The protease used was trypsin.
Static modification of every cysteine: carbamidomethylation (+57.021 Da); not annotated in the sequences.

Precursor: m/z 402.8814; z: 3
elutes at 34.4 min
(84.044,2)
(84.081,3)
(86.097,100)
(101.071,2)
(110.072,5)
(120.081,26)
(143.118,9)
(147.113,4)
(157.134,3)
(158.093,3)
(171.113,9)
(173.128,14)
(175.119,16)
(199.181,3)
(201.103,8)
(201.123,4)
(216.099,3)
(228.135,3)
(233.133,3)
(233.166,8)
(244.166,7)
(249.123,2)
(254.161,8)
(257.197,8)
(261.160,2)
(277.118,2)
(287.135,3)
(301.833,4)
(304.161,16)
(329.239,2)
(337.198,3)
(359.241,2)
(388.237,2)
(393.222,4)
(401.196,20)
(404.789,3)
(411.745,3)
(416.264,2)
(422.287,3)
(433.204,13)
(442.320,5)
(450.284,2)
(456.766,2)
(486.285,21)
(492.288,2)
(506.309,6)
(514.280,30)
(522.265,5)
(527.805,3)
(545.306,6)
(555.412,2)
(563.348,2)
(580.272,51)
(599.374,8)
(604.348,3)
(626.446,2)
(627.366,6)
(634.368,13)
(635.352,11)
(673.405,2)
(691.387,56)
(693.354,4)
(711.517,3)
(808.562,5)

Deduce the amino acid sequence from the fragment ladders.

The neutral mass of the precursor (m/z 402.8814, 3+) is 1205.622 Da.

Take water plus a proton (19.018) as the start and read the y series from the C-terminus:
y1 175.119: +156.101 = R
y2 304.161: +129.042 = E
y3 433.204: +129.043 = E
y4 580.272: +147.068 = F
y5 693.354: +113.082 = L/I
MH+ minus the last y ion: 513.28 = unidentified residues

Series: b; read from: N-terminus; start: a proton (1.007):
b2 254.161: +253.154 = tentatively P + R, order unknown
b3 401.196: +147.035 = M(+15.99)
b4 514.280: +113.084 = L/I
b5 627.366: +113.086 = L/I

From these steps alone: [gap 253.154]M(ox)LLFEER. L is written for L/I.

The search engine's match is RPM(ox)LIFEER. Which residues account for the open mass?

Gap 253.154 -> RP (253.154)
Whole peptide: calculated 1205.623 Da, measured 1205.622.

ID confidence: 99%
Marked peaks: E-H2O immonium = 84.044; L/I immonium = 86.097; F immonium = 120.081; y1-NH3 = 158.093; y1 = 175.119; b3 2+ = 201.103; IF-CO internal = 233.166; FE-CO internal = 249.123; b2 = 254.161; IF internal = 261.160; FE internal = 277.118; y2-NH3 = 287.135; y2 = 304.161; b3-CH4SO = 337.198; b3 = 401.196; y3 = 433.204; b4-CH4SO = 450.284; a4 = 486.285; b4 = 514.280; y4 = 580.272; b5 = 627.366; y5 = 693.354